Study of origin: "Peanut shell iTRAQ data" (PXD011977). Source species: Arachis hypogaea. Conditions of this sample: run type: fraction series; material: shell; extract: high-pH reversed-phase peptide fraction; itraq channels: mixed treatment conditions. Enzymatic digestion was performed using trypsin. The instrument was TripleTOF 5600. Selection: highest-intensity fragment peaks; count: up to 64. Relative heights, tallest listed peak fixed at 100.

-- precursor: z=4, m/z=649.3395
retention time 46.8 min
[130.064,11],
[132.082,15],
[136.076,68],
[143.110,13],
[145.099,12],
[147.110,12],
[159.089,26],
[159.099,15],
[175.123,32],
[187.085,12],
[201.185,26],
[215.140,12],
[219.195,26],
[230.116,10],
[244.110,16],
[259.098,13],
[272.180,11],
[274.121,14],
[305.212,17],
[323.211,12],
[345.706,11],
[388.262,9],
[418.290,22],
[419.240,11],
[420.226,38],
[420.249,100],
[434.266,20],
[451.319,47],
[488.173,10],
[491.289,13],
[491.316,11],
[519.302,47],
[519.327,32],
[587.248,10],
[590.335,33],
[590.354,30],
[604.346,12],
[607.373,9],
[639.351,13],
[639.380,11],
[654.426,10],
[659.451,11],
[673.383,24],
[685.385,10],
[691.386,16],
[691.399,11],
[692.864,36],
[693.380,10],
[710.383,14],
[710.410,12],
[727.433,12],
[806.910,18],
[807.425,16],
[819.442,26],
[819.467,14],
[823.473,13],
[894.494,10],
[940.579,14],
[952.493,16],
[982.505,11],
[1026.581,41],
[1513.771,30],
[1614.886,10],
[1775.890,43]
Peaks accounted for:
727.433: y6
1026.581: y8
692.864: y11^2+
1513.771: y12
806.910: y13^2+
1775.890: y14
952.493: y15^2+
519.302: b2
590.354: b3
691.386: b4
819.442: b5
982.505: b6
639.351: y5-NH3
710.383: y6-NH3
823.473: y7-NH3
673.383: b4-H2O
491.316: a2
136.076: imm Y
159.089: imm W
305.212: cleaved tag
Rank 1: [iTRAQ8plex]-DVATQYVEGWDWIAPIRDR, 99%
PTMs: an iTRAQ 8-plex tag on the N-terminus; Chemical formula: C111[13C]7H176N31[15N]O34; Monoisotopic mass: 2593.3232 Da; Bonds covered: 9 of 18; Observed mass: 2593.329 Da; Order taken from the database: D1-V2, G9-D11, W12-I13, A14-R19